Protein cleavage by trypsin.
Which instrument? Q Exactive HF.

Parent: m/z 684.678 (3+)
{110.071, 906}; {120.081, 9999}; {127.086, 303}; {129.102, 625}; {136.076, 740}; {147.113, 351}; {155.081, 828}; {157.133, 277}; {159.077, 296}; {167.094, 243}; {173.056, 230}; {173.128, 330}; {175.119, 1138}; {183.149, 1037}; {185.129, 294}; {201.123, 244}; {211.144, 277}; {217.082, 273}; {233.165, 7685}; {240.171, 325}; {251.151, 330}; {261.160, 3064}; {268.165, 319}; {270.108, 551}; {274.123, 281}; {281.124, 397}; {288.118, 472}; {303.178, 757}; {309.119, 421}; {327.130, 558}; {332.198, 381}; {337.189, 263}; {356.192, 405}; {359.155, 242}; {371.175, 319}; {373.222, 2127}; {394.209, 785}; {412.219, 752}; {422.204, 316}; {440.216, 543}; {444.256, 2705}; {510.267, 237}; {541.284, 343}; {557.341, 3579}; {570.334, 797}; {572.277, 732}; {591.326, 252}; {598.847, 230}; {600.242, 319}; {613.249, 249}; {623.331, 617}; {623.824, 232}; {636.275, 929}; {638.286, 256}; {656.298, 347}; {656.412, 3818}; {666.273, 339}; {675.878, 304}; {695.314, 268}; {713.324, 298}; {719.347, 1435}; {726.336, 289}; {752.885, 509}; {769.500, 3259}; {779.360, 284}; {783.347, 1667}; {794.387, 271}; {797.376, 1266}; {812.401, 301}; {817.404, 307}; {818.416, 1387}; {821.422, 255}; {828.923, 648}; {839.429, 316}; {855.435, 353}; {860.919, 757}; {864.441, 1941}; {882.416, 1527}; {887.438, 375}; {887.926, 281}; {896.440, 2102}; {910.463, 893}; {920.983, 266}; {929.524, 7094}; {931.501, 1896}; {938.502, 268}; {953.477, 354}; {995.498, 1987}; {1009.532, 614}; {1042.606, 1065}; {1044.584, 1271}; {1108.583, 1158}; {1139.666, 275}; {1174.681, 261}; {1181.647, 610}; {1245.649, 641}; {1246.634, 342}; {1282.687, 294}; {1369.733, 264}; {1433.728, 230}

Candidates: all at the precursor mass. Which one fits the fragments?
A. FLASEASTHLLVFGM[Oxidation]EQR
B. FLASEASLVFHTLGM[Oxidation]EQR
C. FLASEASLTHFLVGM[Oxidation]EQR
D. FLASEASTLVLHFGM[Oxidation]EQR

Candidate A, FLASEASTHLLVFGM[Oxidation]EQR.

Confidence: very strong, 99%
Fragment annotation: y1 +R at 175.119, y2 +Q at 303.178, y5 +GM[Oxidation]E at 636.275, y6 +F at 783.347, y7 +V at 882.416, y8 +L at 995.498, y9 +L at 1108.583, y10 +H at 1245.649, y10^2+ at 623.331, y12 +ST at 1433.728, y13^2+ +A at 752.885, y14^2+ +E at 817.404, y15^2+ +S at 860.919, y16^2+ +A at 896.440, b2 +FL at 261.160, b3 +A at 332.198, y4-H2O^2+ at 281.124, y5-CH4SO at 572.277, y6-CH4SO at 719.347, y7-CH4SO at 818.416, y8-CH4SO at 931.501, y9-CH4SO at 1044.584, y10-CH4SO at 1181.647, y10-CH4SO^2+ at 591.326, y11-CH4SO at 1282.687, y12-CH4SO at 1369.733, y15-CH4SO^2+ at 828.923, y16-CH4SO^2+ at 864.441, y16-H2O^2+ at 887.438, y16-NH3^2+ at 887.926, a2 at 233.165, internal ASE-H2O at 270.108, internal ASE at 288.118, internal ASEA at 359.155, Imm-H at 110.071, Imm-F at 120.081